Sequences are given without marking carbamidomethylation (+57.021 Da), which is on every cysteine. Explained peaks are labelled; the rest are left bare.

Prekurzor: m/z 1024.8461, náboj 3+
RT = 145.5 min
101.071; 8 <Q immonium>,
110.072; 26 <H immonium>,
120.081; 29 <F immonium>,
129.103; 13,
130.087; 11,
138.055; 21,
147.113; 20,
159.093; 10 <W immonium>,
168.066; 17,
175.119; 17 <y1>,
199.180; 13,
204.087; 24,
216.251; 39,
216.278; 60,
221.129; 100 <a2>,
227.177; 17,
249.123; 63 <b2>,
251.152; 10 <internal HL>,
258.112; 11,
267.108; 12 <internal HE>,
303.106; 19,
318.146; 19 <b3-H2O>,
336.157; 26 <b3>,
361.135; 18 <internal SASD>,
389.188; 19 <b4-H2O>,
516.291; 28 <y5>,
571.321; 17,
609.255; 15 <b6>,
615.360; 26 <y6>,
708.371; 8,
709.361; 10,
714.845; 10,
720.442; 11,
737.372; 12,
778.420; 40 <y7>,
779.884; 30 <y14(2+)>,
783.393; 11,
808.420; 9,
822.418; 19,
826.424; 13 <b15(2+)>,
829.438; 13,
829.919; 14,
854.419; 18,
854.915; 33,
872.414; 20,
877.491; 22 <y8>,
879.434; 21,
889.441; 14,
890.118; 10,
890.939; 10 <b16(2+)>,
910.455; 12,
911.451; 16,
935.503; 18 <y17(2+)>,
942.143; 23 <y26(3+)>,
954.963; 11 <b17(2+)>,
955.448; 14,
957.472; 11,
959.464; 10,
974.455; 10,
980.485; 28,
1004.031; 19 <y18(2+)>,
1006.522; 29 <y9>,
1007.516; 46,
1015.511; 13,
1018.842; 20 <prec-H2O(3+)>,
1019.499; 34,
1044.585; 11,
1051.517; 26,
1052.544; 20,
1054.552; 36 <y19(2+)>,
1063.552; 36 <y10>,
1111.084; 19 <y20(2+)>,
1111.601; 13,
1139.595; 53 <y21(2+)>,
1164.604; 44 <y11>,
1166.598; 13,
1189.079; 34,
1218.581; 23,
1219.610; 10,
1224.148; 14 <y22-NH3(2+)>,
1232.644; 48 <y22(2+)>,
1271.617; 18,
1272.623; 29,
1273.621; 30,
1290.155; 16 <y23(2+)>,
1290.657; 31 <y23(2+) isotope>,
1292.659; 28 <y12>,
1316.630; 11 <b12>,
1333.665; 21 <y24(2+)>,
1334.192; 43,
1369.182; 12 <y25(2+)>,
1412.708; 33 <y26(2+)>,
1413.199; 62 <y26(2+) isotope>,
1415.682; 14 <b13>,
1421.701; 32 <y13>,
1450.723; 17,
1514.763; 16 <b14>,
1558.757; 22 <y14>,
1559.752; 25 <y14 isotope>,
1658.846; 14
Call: TFSASDWGLTHLVVHEQTGEVYVGAVNR, very strong, 99%
Molecular formula: C137H206N38O43
Calculated monoisotopic mass: 3071.5101 Da
Mass error: +2.1 ppm
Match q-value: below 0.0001
Taxon: Homo sapiens
Order not shown by the fragments: T1-F2, G24-N27

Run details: Sample from Homo sapiens. The sample: material: brain tissue; clinical group: idiopathic Parkinson's disease. Proteins were proteolysed with trypsin. The instrument was Q Exactive HF, and the fragmentation method was HCD.